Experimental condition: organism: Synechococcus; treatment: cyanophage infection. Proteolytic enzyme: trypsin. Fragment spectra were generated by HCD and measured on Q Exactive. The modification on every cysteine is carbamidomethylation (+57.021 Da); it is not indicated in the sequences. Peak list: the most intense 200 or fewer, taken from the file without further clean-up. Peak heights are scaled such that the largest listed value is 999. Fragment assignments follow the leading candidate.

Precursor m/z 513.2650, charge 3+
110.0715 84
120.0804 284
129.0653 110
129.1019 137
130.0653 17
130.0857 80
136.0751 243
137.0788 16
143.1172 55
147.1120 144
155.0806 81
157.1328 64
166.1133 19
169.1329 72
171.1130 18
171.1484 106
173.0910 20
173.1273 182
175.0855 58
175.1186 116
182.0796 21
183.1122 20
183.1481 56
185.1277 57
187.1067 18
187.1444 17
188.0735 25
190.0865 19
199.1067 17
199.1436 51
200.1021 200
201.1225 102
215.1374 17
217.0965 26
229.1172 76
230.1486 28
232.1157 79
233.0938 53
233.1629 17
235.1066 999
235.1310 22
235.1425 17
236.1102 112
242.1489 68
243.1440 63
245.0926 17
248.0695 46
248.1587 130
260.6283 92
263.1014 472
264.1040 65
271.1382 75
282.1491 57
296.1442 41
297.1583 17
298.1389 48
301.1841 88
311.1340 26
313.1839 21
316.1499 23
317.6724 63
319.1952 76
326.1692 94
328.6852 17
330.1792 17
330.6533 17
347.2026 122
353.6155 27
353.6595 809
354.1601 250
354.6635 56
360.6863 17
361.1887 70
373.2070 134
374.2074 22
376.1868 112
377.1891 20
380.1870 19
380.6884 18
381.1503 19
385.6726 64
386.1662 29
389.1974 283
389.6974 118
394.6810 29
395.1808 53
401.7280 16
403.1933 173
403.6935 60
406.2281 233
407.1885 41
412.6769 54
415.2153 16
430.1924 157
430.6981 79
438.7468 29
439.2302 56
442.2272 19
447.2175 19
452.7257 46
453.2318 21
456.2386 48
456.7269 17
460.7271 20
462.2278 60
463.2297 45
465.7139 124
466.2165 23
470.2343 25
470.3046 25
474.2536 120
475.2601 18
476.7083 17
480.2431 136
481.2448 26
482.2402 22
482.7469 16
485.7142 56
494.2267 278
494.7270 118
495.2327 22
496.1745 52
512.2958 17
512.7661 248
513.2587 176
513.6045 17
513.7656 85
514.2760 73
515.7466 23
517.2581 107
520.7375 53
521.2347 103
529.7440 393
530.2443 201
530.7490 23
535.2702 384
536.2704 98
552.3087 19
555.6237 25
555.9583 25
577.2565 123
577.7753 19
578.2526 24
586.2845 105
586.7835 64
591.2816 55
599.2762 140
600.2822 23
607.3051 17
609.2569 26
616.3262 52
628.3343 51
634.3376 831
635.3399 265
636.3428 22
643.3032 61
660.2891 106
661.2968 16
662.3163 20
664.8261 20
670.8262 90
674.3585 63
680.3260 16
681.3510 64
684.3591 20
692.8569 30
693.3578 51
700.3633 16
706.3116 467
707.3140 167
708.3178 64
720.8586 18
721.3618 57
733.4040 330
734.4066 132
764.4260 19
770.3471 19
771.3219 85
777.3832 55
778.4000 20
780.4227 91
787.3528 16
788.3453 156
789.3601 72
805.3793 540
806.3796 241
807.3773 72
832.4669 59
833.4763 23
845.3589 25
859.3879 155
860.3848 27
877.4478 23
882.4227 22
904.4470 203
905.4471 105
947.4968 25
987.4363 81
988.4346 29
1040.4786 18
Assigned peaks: 147.1120 y1 +K, 248.1587 y2 +T, 319.1952 y3 +A, 406.2281 y4 +S, 535.2702 y5 +E, 634.3376 y6 +V, 317.6724 y6²⁺, 733.4040 y7 +V, 832.4669 y8 +V, 947.4968 y9 +D, 474.2536 y9²⁺, 326.1692 b3 +PID, 232.1157 b4²⁺ +H, 260.6283 b5²⁺ +G, 591.2816 b6 +A, 296.1442 b6²⁺, 706.3116 b7 +D, 353.6595 b7²⁺, 805.3793 b8 +V, 403.1933 b8²⁺, 904.4470 b9 +V, 452.7257 b9²⁺, 129.1019 y1-H2O, 130.0857 y1-NH3, 230.1486 y2-H2O, 301.1841 y3-H2O, 389.1974 y4-NH3, 517.2581 y5-H2O, 616.3262 y6-H2O, 183.1481 a2, 777.3832 a8, 129.0653 int GA, 155.0806 int AT-H2O, 171.1484 int VV-CO, 173.0910 int AT, 199.1436 int VV, 201.1225 int ID-CO, 229.1172 int ID, 298.1389 int VES-H2O, 316.1499 int VES, 381.1503 int DHGA, 415.2153 int VVES, 110.0715 H immonium, 354.1601 b7²⁺+i, 354.6635 b7²⁺+2i, 403.6935 b8²⁺+i, 453.2318 b9²⁺+i, 536.2704 y5+i, 635.3399 y6+i, 636.3428 y6+2i, 707.3140 b7+i, 708.3178 b7+2i, 734.4066 y7+i, 806.3796 b8+i, 807.3773 b8+2i, 833.4763 y8+i, 905.4471 b9+i
Proposed peptide: PIDHGADVVVESATK, confident, 99%
Molecular formula: C66H108N18O24; Mass error: -3.4 ppm; Intensity explained: 45%; Backbone bonds with an ion: 12 of 14; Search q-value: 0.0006; Measured neutral mass: 1536.773 Da